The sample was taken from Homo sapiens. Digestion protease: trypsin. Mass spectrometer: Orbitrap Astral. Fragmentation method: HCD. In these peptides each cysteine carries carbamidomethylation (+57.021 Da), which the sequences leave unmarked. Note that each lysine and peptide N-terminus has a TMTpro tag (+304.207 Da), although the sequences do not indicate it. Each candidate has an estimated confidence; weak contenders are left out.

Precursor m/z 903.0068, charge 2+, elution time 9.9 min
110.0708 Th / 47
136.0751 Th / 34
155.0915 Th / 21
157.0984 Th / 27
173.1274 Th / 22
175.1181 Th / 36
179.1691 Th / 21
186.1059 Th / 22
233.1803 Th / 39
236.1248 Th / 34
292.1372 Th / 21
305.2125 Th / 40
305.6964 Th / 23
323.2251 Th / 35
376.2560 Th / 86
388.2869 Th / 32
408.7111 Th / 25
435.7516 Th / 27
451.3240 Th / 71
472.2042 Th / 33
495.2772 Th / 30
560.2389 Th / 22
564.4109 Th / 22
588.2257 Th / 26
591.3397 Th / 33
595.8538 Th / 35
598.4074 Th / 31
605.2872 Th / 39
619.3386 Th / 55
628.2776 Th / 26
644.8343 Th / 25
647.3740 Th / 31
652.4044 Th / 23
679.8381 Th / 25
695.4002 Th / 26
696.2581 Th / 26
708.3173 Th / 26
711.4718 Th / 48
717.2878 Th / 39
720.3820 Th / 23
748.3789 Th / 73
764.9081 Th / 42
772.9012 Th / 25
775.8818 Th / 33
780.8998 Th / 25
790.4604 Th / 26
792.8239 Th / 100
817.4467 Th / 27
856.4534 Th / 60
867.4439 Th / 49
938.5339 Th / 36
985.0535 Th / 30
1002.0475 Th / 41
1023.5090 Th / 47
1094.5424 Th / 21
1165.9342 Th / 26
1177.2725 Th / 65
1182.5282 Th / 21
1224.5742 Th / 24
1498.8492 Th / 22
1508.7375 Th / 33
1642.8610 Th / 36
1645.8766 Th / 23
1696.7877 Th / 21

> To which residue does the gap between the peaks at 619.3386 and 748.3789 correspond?
Gap: 129.0403 | Match: glutamate (E) | Residue mass: 129.0426

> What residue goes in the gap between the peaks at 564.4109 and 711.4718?
The gap amounts to 147.0609; the matching residue is phenylalanine (F) at residue mass 147.0684.

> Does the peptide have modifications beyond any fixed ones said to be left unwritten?
None to report.

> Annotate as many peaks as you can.
451.32 = y1, 564.41 = y2, 711.47 = y3, 376.26 = b1, 619.34 = b3, 748.38 = b4, 1023.51 = b6, 1094.54 = b7, 1224.57 = b8-NH3, 591.34 = a3, 720.38 = a4, 305.21 = whole tag

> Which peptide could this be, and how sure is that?
ANEEFQAFLK
ID confidence: 99%

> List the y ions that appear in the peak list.
y1, y2 and y3.

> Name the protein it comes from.
Nesprin-1 (SYNE1, Q8NF91), residues 2492 to 2501.

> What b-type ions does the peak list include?
b1, b3, b4, b6 and b7.